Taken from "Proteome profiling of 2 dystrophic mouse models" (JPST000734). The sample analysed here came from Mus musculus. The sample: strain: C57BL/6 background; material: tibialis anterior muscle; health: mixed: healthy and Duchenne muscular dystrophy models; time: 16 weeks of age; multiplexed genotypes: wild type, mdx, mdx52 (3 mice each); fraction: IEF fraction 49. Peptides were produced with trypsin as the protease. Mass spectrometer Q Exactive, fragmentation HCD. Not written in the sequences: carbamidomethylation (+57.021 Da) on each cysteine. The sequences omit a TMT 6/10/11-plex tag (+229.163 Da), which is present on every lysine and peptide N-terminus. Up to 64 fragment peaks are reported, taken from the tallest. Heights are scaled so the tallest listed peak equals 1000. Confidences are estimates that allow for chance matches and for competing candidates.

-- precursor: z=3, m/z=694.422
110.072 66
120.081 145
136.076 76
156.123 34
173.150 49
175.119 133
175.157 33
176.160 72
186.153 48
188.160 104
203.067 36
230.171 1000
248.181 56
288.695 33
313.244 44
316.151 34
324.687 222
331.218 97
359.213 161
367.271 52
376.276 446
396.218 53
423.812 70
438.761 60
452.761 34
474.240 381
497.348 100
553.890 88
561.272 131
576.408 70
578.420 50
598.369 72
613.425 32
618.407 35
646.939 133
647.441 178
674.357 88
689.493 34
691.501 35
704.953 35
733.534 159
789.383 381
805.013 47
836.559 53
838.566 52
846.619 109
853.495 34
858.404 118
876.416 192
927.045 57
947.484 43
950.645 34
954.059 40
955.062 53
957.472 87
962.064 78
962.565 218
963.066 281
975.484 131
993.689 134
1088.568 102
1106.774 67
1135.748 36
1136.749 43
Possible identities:
- EDSLDSVLFLKK	99%
Modified residues: only the fixed ones
Elemental formula: C87[13C]12H164N17[15N]3O27
Calculated monoisotopic mass: 2080.2388 Da
Neutral mass: 2080.244 Da
Order taken from the database: none
Peak identities:
110.072 66 [n/a]
120.081 145 [imm. F]
136.076 76 [n/a]
156.123 34 [n/a]
173.150 49 [n/a]
175.119 133 [n/a]
175.157 33 [n/a]
176.160 72 [n/a]
186.153 48 [n/a]
188.160 104 [n/a]
203.067 36 [int(DS)]
230.171 1000 [whole tag]
248.181 56 [n/a]
288.695 33 [n/a]
313.244 44 [n/a]
316.151 34 [int(DSL)]
324.687 222 [n/a]
331.218 97 [a1+]
359.213 161 [b1+]
367.271 52 [y2++]
376.276 446 [y1+]
396.218 53 [n/a]
423.812 70 [y3++]
438.761 60 [n/a]
452.761 34 [n/a]
474.240 381 [b2+]
497.348 100 [y4++]
553.890 88 [y5++]
561.272 131 [b3+]
576.408 70 [n/a]
578.420 50 [n/a]
598.369 72 [n/a]
613.425 32 [n/a]
618.407 35 [n/a]
646.939 133 [y7++]
647.441 178 [y7++ M+1]
674.357 88 [b4+]
689.493 34 [n/a]
691.501 35 [n/a]
704.953 35 [n/a]
733.534 159 [y2+]
789.383 381 [b5+]
805.013 47 [n/a]
836.559 53 [n/a]
838.566 52 [n/a]
846.619 109 [y3+]
853.495 34 [b11++]
858.404 118 [b6-H2O+]
876.416 192 [b6+]
927.045 57 [n/a]
947.484 43 [a7+]
950.645 34 [n/a]
954.059 40 [n/a]
955.062 53 [n/a]
957.472 87 [b7-H2O+]
962.064 78 [n/a]
962.565 218 [n/a]
963.066 281 [n/a]
975.484 131 [b7+]
993.689 134 [y4+]
1088.568 102 [b8+]
1106.774 67 [y5+]
1135.748 36 [n/a]
1136.749 43 [n/a]